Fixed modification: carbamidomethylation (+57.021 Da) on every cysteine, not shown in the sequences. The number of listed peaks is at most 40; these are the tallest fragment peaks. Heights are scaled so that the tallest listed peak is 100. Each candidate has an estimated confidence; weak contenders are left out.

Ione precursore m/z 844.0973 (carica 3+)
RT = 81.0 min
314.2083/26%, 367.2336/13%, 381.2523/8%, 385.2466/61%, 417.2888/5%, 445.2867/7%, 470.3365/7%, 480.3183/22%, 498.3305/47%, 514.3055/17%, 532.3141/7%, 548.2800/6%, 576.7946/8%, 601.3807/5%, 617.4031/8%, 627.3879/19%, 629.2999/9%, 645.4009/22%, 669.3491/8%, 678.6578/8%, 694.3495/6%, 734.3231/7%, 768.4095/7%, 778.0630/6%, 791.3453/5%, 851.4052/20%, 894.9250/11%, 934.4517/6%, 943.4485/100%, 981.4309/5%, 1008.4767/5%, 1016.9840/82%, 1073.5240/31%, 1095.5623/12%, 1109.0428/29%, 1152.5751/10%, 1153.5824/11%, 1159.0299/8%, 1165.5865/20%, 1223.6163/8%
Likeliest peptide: TVLAIFPSPMSYAGPTEVQWHAK (near certain)
Formula: C118H176N28O32S
Calculated monoisotopic mass: 2529.2726 Da
Precursor error: -1.0 ppm
Explained intensity: 85%
Bonds covered: 12 of 22
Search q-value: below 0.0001
Residues the ladder does not order: T1-V2, P9-Y12, P15-E17, Q19-K23
Ion assignments:
669.3491	y5
768.4095	y6
1095.5623	y9
548.2800	y9++
1152.5751	y10
576.7946	y10++
1223.6163	y11
851.4052	y15++
894.9250	y16++
943.4485	y17++
1016.9840	y18++
1073.5240	y19++
1109.0428	y20++
1165.5865	y21++
314.2083	b3
385.2466	b4
498.3305	b5
645.4009	b6
934.4517	y17-H2O++
1008.4767	y18-NH3++
367.2336	b4-H2O
480.3183	b5-H2O
627.3879	b6-H2O
470.3365	a5
617.4031	a6
1153.5824	y10 iso1

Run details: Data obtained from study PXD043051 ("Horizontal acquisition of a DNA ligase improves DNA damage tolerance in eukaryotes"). Sample source (organism): Adineta vaga. The sample: material: whole animal soluble protein extract. The peptides come from proteins digested with trypsin. Which instrument? timsTOF Pro.